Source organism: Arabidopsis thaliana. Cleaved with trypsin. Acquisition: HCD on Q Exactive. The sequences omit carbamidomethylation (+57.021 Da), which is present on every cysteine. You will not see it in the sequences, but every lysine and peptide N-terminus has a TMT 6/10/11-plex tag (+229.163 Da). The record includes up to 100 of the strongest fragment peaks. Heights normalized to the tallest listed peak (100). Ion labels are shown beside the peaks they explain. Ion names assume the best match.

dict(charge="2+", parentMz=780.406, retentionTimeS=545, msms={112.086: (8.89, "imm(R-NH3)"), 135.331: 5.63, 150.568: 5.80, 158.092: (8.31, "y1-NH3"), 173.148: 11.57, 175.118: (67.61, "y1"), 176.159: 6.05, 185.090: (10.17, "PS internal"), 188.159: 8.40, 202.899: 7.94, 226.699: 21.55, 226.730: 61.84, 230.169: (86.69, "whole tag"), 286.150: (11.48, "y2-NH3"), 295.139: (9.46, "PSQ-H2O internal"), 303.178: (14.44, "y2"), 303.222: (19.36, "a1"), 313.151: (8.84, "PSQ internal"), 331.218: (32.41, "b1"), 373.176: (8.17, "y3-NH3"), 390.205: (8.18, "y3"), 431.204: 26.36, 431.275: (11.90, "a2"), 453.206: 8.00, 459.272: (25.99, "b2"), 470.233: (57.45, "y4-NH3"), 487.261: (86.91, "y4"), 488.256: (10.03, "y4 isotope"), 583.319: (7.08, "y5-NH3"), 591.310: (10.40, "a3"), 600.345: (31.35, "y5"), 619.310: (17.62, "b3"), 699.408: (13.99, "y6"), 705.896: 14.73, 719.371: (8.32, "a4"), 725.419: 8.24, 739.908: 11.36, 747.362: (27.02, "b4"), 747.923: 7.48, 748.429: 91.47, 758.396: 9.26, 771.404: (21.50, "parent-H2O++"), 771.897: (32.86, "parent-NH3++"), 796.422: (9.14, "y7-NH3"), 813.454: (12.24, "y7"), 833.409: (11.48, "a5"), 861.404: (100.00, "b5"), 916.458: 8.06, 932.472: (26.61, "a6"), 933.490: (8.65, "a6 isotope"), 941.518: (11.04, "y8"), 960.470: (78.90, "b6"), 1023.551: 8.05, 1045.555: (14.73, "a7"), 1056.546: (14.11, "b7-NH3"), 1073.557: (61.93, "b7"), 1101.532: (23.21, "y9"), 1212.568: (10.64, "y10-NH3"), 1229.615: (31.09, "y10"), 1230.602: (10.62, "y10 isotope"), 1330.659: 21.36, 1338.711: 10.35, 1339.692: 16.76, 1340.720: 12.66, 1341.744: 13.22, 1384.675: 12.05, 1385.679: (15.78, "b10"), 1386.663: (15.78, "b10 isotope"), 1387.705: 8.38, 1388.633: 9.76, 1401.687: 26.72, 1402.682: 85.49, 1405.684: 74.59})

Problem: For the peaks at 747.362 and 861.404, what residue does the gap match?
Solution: The gap comes to 114.042. The residue that fits is asparagine (N), residue mass 114.043.

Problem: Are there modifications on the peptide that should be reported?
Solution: No, there is none to report.

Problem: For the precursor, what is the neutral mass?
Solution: 1558.797 Da; that is (m/z − 1.00728) times 2.

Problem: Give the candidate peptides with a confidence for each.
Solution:
  TQCQNVLPSQR: 0.99

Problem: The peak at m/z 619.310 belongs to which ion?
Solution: mz=619.310; ion=b3; description=the first 3 residues (TQC), charge 1+

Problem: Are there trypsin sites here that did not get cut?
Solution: The peptide contains none.